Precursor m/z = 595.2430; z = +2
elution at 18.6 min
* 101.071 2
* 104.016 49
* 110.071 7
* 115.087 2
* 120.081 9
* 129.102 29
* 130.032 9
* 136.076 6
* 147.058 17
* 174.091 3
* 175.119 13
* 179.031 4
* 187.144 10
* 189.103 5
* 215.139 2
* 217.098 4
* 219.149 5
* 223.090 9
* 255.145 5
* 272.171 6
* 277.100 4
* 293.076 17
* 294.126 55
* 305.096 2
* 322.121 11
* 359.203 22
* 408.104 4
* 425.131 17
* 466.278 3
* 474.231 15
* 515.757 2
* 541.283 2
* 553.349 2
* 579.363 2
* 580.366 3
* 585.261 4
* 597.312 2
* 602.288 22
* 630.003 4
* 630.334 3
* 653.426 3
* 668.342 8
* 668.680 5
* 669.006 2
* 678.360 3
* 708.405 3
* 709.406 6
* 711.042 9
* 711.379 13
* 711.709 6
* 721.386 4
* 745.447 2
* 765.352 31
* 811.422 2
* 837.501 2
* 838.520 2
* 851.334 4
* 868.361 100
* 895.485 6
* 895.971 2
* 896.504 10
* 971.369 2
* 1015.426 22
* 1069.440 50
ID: C[Propionamide]FCYQDSPR [fairly high]
PTMs: propionamide on C1
Molecular formula: C50H72N14O16S2
Precursor mass error: +1.9 ppm
Cleavages seen: 8 of 8
Protein match: succinate dehydrogenase (Amuc_0985, B2UQS9)
Location: 69-77
Neutral mass: 1188.471 Da
Order taken from the database: none
Labelled peaks:
y1: 175.119
y2: 272.171
y3: 359.203
y4: 474.231
y5: 602.288
y6: 765.352
y7: 868.361
y8: 1015.426
b2: 322.121
b3: 425.131
y2-17: 255.145
y5-17: 585.261
y7-17: 851.334
a1: 147.058
a2: 294.126
immonium Q: 101.071
immonium F: 120.081
immonium Y: 136.076

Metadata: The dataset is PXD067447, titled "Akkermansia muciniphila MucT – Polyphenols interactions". Sample species: Akkermansia muciniphila ATCC BAA-835. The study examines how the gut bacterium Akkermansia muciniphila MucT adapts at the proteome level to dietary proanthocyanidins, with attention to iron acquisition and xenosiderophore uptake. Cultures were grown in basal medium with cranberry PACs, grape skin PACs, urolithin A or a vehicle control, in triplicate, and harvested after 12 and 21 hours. The enzyme used for digestion was trypsin. Instrument: Orbitrap Exploris 480, HCD.